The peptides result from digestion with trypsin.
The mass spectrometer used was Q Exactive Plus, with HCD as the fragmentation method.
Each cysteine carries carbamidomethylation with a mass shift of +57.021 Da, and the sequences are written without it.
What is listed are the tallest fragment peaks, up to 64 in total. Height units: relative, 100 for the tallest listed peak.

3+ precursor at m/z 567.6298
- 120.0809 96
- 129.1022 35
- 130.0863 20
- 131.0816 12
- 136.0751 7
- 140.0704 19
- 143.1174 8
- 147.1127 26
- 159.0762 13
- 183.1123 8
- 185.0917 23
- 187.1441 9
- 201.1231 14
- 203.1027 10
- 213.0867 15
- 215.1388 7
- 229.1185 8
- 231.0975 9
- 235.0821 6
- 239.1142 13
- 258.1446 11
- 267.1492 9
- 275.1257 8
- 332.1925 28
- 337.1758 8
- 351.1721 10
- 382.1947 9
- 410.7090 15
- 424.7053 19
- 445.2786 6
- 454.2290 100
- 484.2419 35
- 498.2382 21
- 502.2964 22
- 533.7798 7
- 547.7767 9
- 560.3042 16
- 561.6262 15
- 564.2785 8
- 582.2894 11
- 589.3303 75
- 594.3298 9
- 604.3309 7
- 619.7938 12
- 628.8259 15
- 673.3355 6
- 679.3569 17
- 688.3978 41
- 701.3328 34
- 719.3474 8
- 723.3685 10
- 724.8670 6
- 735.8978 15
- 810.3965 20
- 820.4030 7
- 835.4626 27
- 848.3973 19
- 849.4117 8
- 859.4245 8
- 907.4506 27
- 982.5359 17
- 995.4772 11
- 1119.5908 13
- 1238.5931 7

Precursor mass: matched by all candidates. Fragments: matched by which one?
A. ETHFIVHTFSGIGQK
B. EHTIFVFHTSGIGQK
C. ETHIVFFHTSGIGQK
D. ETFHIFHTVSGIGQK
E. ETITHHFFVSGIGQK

The peptide is ETITHHFFVSGIGQK (E). Series b and y, matched ions: 7 for A, 5 for B, 7 for C, 8 for D and 16 for E.

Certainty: secure
Fragment ions: 120.0809 [immonium F], 589.3303 [y6], 688.3978 [y7], 129.1022 [y1-H2O], 701.3328 [b6-H2O], 332.1925 [y3], 835.4626 [y8], 147.1127 [y1], 502.2964 [y5], 498.2382 [b8-H2O²⁺], 130.0863 [y1-NH3], 424.7053 [b7-H2O²⁺], 848.3973 [b7-H2O], 982.5359 [y9], 679.3569 [y12²⁺], 560.3042 [y10²⁺], 213.0867 [b2-H2O], 735.8978 [y13²⁺], 561.6262 [p-H2O³⁺], 628.8259 [y11²⁺], 239.1142 [TH internal], 1119.5908 [y10], 619.7938 [b11-H2O²⁺], 995.4772 [b8-H2O], 258.1446 [y2-NH3], 582.2894 [b5], 203.1027 [a2], 351.1721 [b6-H2O²⁺], 231.0975 [b2], 547.7767 [b9-H2O²⁺], 187.1441 [TI-CO internal], 275.1257 [HH internal], 564.2785 [b5-H2O], 719.3474 [b6], 215.1388 [TI internal], 1238.5931 [b11-H2O], 445.2786 [y4]